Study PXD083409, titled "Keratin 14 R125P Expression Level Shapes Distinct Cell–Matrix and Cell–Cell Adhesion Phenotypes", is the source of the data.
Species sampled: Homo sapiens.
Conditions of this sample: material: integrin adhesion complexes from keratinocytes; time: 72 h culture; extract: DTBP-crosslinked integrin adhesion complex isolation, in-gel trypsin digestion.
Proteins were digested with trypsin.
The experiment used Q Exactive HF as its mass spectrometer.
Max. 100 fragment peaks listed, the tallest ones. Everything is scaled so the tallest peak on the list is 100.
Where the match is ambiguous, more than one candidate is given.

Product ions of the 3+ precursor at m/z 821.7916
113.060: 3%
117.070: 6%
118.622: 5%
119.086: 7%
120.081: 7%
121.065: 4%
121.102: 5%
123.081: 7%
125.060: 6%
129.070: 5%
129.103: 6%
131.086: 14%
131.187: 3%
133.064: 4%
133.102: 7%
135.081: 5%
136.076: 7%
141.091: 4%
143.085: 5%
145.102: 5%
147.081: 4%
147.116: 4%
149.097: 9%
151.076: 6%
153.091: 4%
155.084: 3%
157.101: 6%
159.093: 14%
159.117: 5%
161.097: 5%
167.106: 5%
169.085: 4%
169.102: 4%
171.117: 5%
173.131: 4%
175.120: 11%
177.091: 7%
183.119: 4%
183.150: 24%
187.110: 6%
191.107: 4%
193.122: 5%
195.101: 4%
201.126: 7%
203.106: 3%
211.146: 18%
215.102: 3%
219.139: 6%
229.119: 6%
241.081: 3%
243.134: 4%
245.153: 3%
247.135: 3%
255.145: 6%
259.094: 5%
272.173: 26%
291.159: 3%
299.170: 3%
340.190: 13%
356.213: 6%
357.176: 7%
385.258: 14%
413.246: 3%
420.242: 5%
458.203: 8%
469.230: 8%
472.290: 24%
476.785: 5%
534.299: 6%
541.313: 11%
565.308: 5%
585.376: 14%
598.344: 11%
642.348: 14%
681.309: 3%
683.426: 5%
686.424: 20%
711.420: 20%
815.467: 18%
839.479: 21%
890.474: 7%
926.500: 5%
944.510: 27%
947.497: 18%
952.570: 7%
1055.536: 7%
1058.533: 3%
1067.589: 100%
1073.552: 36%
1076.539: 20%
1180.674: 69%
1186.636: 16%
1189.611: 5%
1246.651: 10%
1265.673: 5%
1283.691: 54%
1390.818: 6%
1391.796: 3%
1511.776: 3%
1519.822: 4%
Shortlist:
* (ac)-RTLQGLQLDLPLEEETLSLPR 0.60
Neutral mass: 2462.353 Da
Peak assignments: internal LS-CO (173.131) | y_1 (175.120) | internal LP-CO (183.150) | internal LS (201.126) | internal LP (211.146) | internal LD (229.119) | internal LE (243.134) | y_2-NH3 (255.145) | internal EE (259.094) | y_2 (272.173) | b_5-NH3^2 (291.159) | internal LQG (299.170) | internal PLE (340.190) | b_6^2 (356.213) | y_3 (385.258) | b_7^2 (420.242) | internal PLEE (469.230) | y_4 (472.290) | b_8^2 (476.785) | b_9^2 (534.299) | b_4 (541.313) | y_5 (585.376) | y_11^2 (642.348) | a_6 (683.426) | y_6 (686.424) | b_6 (711.420) | y_7 (815.467) | b_7 (839.479) | y_8-H2O (926.500) | y_8 (944.510) | b_8 (952.570) | y_9-H2O (1055.536) | b_9 (1067.589) | y_9 (1073.552) | b_10 (1180.674) | y_10 (1186.636) | y_11-H2O (1265.673) | y_11 (1283.691) | b_12 (1390.818)